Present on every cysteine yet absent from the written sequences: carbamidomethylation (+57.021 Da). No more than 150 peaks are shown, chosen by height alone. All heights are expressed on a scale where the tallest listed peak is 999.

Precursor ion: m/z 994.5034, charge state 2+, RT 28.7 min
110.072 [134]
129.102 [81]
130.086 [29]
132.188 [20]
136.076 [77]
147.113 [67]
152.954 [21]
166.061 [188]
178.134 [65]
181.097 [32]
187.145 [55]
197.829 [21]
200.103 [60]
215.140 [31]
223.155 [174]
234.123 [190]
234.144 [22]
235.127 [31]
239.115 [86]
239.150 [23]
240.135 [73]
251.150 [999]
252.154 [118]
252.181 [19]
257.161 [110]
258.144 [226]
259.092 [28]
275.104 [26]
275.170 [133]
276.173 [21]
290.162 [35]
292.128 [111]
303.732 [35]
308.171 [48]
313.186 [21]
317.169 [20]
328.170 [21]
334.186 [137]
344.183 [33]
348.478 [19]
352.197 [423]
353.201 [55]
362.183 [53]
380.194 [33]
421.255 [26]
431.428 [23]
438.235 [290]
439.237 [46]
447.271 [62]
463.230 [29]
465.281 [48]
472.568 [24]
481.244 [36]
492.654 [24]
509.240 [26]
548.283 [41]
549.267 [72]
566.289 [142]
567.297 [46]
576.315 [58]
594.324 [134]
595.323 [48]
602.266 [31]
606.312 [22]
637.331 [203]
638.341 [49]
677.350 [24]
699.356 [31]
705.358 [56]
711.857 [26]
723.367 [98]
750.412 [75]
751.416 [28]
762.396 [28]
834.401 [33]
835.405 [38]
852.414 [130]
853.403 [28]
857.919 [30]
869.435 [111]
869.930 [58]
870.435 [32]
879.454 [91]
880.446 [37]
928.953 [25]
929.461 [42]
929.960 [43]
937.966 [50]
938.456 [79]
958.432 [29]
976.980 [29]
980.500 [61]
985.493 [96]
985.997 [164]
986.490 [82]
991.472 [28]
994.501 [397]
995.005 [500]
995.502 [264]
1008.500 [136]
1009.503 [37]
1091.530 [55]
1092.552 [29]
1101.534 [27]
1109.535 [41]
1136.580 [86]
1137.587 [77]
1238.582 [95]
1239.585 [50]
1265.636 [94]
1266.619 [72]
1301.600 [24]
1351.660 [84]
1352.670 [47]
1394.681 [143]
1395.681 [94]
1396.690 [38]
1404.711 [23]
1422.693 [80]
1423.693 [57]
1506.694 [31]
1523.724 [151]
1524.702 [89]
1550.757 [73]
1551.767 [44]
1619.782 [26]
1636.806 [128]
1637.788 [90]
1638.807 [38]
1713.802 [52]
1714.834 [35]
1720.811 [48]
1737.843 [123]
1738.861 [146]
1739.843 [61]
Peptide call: LHTLEEEKEELAQYQK, 99%
Modified residues: none
Chemical formula: C87H138N22O31
Share of listed intensity explained: 80%
Bonds covered: 15 of 15
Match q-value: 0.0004
Species: Homo sapiens
Observed mass: 1986.992 Da
Fragment matches: 251.150: b2 | 995.005: parent^2 iso1 | 352.197: b3 | 994.501: parent^2 | 438.235: y3 | 995.502: parent^2 iso2 | 258.144: y2-NH3 | 637.331: y5 | 223.155: a2 | 985.997: parent-NH3^2 | 1523.724: y12 | 1738.861: y14 iso1 | 1394.681: y11 | 566.289: y4 | 334.186: b3-H2O | 1008.500: y8 | 110.072: Imm-H | 594.324: b5 | 275.170: y2 | 852.414: b7 | 1636.806: y13 | 1737.843: y14 | 252.154: b2 iso1 | 292.128: internal-QY | 869.435: y14^2 | 257.161: y2-H2O | 723.367: b6 | 985.493: parent-H2O^2 | 1238.582: b10 | 1265.636: y10 | 1395.681: y11 iso1 | 879.454: y7 | 239.115: internal-HT | 1136.580: y9 | 1351.660: b11 | 129.102: y1-H2O | 1422.693: b12 | 136.076: Imm-Y | 1137.587: y9 iso1 | 750.412: y6 | 1550.757: b13 | 549.267: y4-NH3 | 147.113: y1 | 447.271: b4-H2O | 980.500: b8 | 200.103: internal-AQ | 576.315: b5-H2O | 869.930: y14^2 iso1 | 1423.693: b12 iso1 | 705.358: b6-H2O | 1091.530: b9-H2O | 187.145: internal-TL-CO | 353.201: b3 iso1 | 1713.802: b14 | 937.966: y15^2 | 1239.585: b10 iso1 | 465.281: b4 | 595.323: b5 iso1 | 1720.811: y14-NH3 | 1352.670: b11 iso1 | 439.237: y3 iso1 | 567.297: y4 iso1 | 1551.767: b13 iso1 | 929.960: y15-NH3^2 iso1 | 929.461: y15-NH3^2 | 1109.535: b9 | 548.283: y4-H2O | 1396.690: y11 iso2 | 1009.503: y8 iso1 | 834.401: b7-H2O | 344.183: internal-TLE | 870.435: y14^2 iso2 | 215.140: internal-TL | 1506.694: y12-NH3 | 130.086: y1-NH3 | 751.416: y6 iso1 | 259.092: internal-EE | 991.472: y8-NH3 | 1619.782: y13-NH3 | 711.857: b12^2 | 928.953: y15-H2O^2 | 1404.711: b12-H2O | 313.186: internal-LAQ | 276.173: y2 iso1

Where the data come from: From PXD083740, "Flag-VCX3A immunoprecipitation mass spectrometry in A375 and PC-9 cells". The analysed material came from Homo sapiens. Sample details: material: nuclear extract; genotype: doxycycline-inducible 3xFlag-VCX3A; extract: anti-Flag immunoprecipitate. Protein cleavage by trypsin. Mass spectrometer Q Exactive HF, fragmentation HCD.